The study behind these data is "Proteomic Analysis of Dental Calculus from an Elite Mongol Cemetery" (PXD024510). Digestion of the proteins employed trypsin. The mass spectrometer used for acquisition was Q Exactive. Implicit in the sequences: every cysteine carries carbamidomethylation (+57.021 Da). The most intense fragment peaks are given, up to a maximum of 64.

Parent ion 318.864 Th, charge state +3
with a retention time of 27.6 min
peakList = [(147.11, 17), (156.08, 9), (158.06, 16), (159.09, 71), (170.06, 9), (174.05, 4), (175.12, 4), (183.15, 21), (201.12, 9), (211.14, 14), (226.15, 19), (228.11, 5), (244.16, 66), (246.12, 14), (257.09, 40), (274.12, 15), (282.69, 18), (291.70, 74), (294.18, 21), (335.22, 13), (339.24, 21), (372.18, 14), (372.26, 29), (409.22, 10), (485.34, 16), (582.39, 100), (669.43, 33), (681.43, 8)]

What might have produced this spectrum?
{"VWSPIKPK": "almost certain"}

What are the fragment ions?
147.11 [y1] | 159.09 [imm(W)] | 183.15 [internal PI-CO] | 211.14 [internal PI] | 226.15 [y2-H2O] | 244.16 [y2] | 246.12 [internal WS-CO] | 274.12 [internal WS] | 291.70 [y5 2+] | 335.22 [y6 2+] | 339.24 [internal PIK] | 372.26 [y3] | 485.34 [y4] | 582.39 [y5] | 669.43 [y6]

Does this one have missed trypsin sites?
The peptide contains none.

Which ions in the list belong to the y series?
y1, y2, y3, y4, y5 and y6.

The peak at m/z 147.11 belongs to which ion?
You are looking at y1 at m/z 147.11, which corresponds to the last residue (K), charge 1+.